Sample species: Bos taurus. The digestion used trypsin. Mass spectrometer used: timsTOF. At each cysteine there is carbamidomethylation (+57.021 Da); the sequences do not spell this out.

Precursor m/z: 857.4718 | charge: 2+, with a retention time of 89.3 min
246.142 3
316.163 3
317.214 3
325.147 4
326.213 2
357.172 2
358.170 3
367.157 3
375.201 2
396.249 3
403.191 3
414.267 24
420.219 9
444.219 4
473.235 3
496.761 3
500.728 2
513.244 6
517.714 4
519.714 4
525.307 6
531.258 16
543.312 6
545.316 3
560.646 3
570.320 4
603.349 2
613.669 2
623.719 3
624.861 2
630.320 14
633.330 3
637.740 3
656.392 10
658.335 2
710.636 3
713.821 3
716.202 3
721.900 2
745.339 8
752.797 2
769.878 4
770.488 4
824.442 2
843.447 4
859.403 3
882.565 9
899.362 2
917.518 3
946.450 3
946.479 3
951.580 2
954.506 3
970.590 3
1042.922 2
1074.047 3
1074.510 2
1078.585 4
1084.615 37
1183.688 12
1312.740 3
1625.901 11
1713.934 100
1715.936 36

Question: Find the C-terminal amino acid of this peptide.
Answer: Lysine, symbol K.

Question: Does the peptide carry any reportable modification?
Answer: No, none to report.

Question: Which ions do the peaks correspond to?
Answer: int(PAF) (316.163), y3 (317.214), a4 (375.201), b4 (403.191), y4 (414.267), int(PAFQ) (444.219), b5-18 (513.244), y5-18 (525.307), b5 (531.258), y5 (543.312), b6 (630.320), y6 (656.392), b7 (745.339), y8 (882.565), y9-18 (951.580), y10 (1084.615), y11 (1183.688), parent (1713.934)

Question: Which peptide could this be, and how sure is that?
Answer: SPAFQVDSLLLEPLGK (almost certain, 99%)